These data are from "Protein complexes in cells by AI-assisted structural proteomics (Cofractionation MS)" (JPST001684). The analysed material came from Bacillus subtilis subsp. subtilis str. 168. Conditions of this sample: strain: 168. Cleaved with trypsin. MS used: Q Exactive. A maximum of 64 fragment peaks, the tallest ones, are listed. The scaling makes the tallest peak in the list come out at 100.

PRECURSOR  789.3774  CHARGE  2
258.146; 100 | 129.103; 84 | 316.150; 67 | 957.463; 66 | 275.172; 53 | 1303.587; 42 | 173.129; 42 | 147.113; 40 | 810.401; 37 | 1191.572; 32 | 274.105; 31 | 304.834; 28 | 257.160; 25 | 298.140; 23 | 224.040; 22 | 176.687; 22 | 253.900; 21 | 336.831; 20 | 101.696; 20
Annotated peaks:
y1 +K: 147.11
y2 +Q: 275.17
y6: 810.40
y7 +F: 957.46
y9 +SF: 1191.57
b3 +LSD: 316.15
b11: 1303.59
y1-H2O: 129.10
y2-H2O: 257.16
y2-NH3: 258.15
b3-H2O: 298.14
a2: 173.13
int SDA: 274.11
Match: LSDASFFYKEDQK
How sure: very high, 99%
Next best: n/a
Mass error: -0.4 ppm; Intensity explained: 83%; Bond coverage: 6 of 12; Protein match: Glycine--tRNA ligase beta subunit (glyS, P54381); Position in protein: 324-336; Residues whose order the peaks leave open: L1-D3, S5-F6, Y8-D11